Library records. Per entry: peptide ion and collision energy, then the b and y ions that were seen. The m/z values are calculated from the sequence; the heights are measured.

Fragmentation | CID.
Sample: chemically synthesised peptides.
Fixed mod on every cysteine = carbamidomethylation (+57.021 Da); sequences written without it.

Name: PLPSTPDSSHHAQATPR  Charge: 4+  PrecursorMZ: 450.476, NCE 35
530.254 [100] [y15³⁺]  435.209 [13] [y12³⁺]  211.144 [8] [b2]  652.311 [5] [y12²⁺]
546.271 [4] [y10²⁺]  364.516 [3] [y10³⁺]  567.948 [3] [y16³⁺]  603.784 [2] [y11²⁺]
496.277 [1] [b5]  643.352 [1] [y6]  702.834 [1] [y13²⁺]  502.755 [1] [y9²⁺]
746.350 [1] [y14²⁺]  444.257 [1] [y4]  708.356 [1] [b7]  468.892 [1] [y13³⁺]
390.709 [1] [y7²⁺]  572.315 [1] [y5]  459.239 [1] [y8²⁺]  322.180 [1] [y6²⁺]
578.773 [1] [b11²⁺]  395.229 [1] [b4]  510.243 [1] [b10²⁺]  335.506 [1] [y9³⁺]
272.172 [1] [y2]  373.219 [1] [y3]  780.411 [1] [y7]  476.229 [1] [b14³⁺]
409.863 [1] [b12³⁺]  308.197 [1] [b3]  614.291 [1] [b12²⁺]  175.119 [1] [y1]
306.495 [1] [y8³⁺]  795.388 [1] [b8]  542.262 [1] [b16³⁺]  386.184 [1] [b11³⁺]
678.321 [1] [b13²⁺]  402.859 [1] [y11³⁺]  187.113 [1] [y3²⁺]  593.329 [1] [b6]
1004.502 [1] [y9]  882.420 [1] [b9]  136.589 [1] [y2²⁺]  917.470 [1] [y8]

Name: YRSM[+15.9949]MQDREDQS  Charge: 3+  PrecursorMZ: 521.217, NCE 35
728.801 [100] [b11²⁺]  664.772 [29] [b10²⁺]  407.173 [18] [b6²⁺]  407.204 [18] [b3]
607.258 [15] [b9²⁺]  542.737 [10] [b8²⁺]  464.686 [6] [b7²⁺]  343.143 [5] [b5²⁺]
554.239 [4] [b4]  749.306 [4] [y6]  685.280 [4] [b5]  375.157 [4] [y6²⁺]
320.172 [2] [b2]  439.186 [1] [y7²⁺]  478.178 [1] [y4]  234.108 [1] [y2]
277.623 [1] [b4²⁺]  349.135 [1] [y3]  877.365 [1] [y7]  634.279 [1] [y5]
928.365 [1] [b7]  813.338 [1] [b6]  699.790 [1] [y11²⁺]  621.740 [1] [y10²⁺]
578.224 [1] [y9²⁺]  204.106 [1] [b3²⁺]  1008.405 [1] [y8]  1155.441 [1] [y9]

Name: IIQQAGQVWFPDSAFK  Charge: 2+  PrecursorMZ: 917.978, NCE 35
664.330 [100] [y6]  811.398 [67] [y7]  997.478 [66] [y8]  1171.626 [64] [b10]
838.478 [43] [b8]  1024.557 [41] [b9]  1281.626 [31] [y11]  804.894 [29] [y14²⁺]
1096.546 [20] [y9]  739.410 [11] [b7]  1352.663 [11] [y12]  554.330 [10] [b5]
452.250 [6] [y4]  1480.722 [6] [y13]  1224.605 [6] [y10]  1688.843 [5] [b15]
1541.775 [4] [b14]  611.351 [4] [b6]  483.293 [3] [b4]  355.234 [3] [b3]
1470.738 [2] [b13]  294.181 [2] [y2]  365.218 [2] [y3]  1383.706 [2] [b12]
567.277 [2] [y5]  861.436 [2] [y15²⁺]  1268.679 [1] [b11]  1608.781 [1] [y14]
641.317 [1] [y11²⁺]  676.835 [1] [y12²⁺]  499.243 [1] [y8²⁺]  1721.865 [1] [y15]